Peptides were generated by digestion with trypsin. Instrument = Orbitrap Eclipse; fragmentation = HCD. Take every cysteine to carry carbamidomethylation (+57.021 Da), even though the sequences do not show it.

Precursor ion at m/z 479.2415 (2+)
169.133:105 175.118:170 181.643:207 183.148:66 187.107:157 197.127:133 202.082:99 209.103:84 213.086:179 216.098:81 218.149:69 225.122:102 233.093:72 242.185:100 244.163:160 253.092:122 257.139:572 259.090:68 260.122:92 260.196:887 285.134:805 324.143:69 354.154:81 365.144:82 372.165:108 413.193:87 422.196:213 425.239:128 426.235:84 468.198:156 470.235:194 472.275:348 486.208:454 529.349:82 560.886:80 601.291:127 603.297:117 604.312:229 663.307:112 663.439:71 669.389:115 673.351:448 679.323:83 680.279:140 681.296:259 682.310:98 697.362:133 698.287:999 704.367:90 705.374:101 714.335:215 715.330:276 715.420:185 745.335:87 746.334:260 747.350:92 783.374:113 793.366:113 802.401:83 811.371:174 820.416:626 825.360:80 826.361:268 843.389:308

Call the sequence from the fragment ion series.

From precursor m/z 479.2415 and charge 2+, the neutral mass comes to 956.468 Da.

y ladder from the C-terminus, baseline water + proton = 19.018:
y2 260.196: +241.178 = perhaps K + L/I (order unknown)
y4 472.275: +212.079 = perhaps D + P (order unknown)
y6 673.351: +201.076 = perhaps N + S (order unknown)
y7 820.416: +147.065 = F
Last y ion to whole peptide (MH+): 137.06 = H

b ladder as read from the N-terminus, with a proton (1.007) as the base:
b2 285.134: +284.127 = perhaps F + H (order unknown)
b3 372.165: +87.031 = S
b4 486.208: +114.043 = N
b6 698.287: +212.079 = perhaps D + P (order unknown)
b7 811.371: +113.084 = L/I
MH+ - H2O - last b ion: 128.09 = K

Combined: HFSN<gap 212.079>LK. These steps give only the mass of each gap. Read L as L or I.

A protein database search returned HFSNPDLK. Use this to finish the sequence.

212.079 Da is PD, whose residues add up to 212.080.
The peptide's calculated mass is 956.472 Da.

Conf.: 0.99
Peaks accounted for:
ion	m/z
y2	260.196
y4	472.275
y6	673.351
y7	820.416
b2	285.134
b3	372.165
b4	486.208
b6	698.287
b7	811.371
y2-H2O	242.185
y7-H2O	802.401
b3-H2O	354.154
b4-H2O	468.198
b6-H2O	680.279
b7-H2O	793.366
a2	257.139
a7	783.374
prec-H2O^2	470.235
internal SN	202.082
internal PD	213.086